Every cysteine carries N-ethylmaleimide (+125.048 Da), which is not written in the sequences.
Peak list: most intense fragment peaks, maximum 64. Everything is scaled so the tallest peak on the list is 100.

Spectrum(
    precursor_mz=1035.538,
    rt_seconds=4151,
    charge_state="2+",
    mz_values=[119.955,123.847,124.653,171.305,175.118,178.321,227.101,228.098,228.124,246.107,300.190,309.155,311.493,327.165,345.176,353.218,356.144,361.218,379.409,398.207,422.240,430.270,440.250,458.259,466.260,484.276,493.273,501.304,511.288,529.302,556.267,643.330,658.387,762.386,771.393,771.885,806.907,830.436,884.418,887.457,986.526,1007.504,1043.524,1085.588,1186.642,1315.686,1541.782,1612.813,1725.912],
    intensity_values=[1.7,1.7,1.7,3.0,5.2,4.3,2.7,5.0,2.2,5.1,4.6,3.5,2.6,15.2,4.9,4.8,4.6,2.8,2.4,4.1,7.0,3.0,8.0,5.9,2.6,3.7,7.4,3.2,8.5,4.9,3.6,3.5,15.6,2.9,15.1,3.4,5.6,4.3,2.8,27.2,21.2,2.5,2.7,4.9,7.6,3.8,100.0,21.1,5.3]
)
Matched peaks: 175.118 -> y1+; 227.101 -> int(PE); 228.098 -> b3-H2O+; 246.107 -> b3+; 300.190 -> int(SVL); 327.165 -> b4-H2O+; 345.176 -> b4+; 356.144 -> int(PEE); 361.218 -> y3+; 440.250 -> b5-H2O+; 458.259 -> b5+; 501.304 -> a6+; 511.288 -> b6-H2O+; 529.302 -> b6+; 658.387 -> y6+; 762.386 -> y15-H2O++; 771.393 -> y15++; 806.907 -> y16++; 830.436 -> y8+; 887.457 -> y9+; 986.526 -> y10+; 1085.588 -> y11+; 1186.642 -> y12+; 1315.686 -> y13+; 1541.782 -> y15+; 1612.813 -> y16+; 1725.912 -> y17+
Candidate: SASVLAPEETVVGGDSPISVR
Reliability: firm
Modified residues: none | Elemental formula: C88H148N24O33 | Calculated mass: 2069.0641 Da | Matched intensity: 81% | Bonds covered: 13 of 20 | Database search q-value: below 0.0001 | Precursor neutral mass: 2069.061 Da

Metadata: Organisms in this study: Yarrowia lipolytica and Rhodotorula toruloides. Experimental condition: strain: IFO0880; material: cells; method: label-free data-dependent acquisition, Orbitrap Fusion Lumos. Digestion: trypsin. Fragment ions were generated by HCD.